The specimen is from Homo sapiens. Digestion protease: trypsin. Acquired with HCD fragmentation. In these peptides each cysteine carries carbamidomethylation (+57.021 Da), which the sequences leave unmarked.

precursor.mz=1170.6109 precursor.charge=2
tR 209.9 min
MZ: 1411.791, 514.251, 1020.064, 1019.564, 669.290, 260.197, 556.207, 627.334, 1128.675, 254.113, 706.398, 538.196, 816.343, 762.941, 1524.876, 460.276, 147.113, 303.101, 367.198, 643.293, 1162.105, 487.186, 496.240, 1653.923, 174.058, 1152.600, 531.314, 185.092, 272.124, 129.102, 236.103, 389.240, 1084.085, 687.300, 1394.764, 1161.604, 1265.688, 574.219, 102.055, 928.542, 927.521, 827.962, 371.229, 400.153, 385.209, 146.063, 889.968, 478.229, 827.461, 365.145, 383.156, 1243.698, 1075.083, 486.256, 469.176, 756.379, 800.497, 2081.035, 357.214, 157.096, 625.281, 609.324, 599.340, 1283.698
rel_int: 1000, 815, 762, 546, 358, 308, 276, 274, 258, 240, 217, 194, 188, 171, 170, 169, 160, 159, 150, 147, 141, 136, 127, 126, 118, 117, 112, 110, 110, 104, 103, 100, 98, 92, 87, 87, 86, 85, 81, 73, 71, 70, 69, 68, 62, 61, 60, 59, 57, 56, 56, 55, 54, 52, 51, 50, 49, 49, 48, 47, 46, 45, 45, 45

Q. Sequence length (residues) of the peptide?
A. 21 residues long.

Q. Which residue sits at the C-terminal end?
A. Residue: lysine (K).

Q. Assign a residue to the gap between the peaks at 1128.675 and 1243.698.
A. gap=115.023; residue=aspartate (D); residue mass=115.027

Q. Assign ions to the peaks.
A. 102.055 = immonium E, 129.102 = y1-H2O, 146.063 = a1, 147.113 = y1, 157.096 = int. PS-CO, 174.058 = b1, 185.092 = int. PS, 254.113 = int. PSS-H2O, 260.197 = y2, 272.124 = int. PSS, 303.101 = b2, 371.229 = y3-H2O, 385.209 = int. PSSL, 389.240 = y3, 400.153 = b3, 460.276 = y4, 469.176 = b4-H2O, 487.186 = b4, 514.251 = int. PSSLE, 531.314 = y5, 556.207 = b5-H2O, 574.219 = b5, 627.334 = int. PSSLEL, 669.290 = b6-H2O, 687.300 = b6, 706.398 = y13++, 762.941 = y14++, 800.497 = y7, 816.343 = b7, 827.461 = y15++, 827.962 = y15++ isotope, 927.521 = y17++, 1019.564 = y19++, 1020.064 = y19++ isotope, 1075.083 = y20-H2O++, 1084.085 = y20++, 1128.675 = y10, 1161.604 = precursor-H2O++, 1162.105 = precursor-NH3++, 1243.698 = y11, 1394.764 = y13-NH3, 1411.791 = y13, 1524.876 = y14, 1653.923 = y15, 2081.035 = b19

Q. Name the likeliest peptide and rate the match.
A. [Acetyl]-MEPSSLELPADTVQRIAAELK
How sure: very high, 99%
Other possibilities: nothing close

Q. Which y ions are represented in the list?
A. y1, y2, y3, y4, y5, y7, y10, y11, y13, y14, y15, y17, y19 and y20.

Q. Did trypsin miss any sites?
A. Total missed: 1 (after R15).

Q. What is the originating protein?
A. Kynureninase (KYNU, Q16719), residues 1 to 21.

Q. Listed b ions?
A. b1, b2, b3, b4, b5, b6, b7 and b19.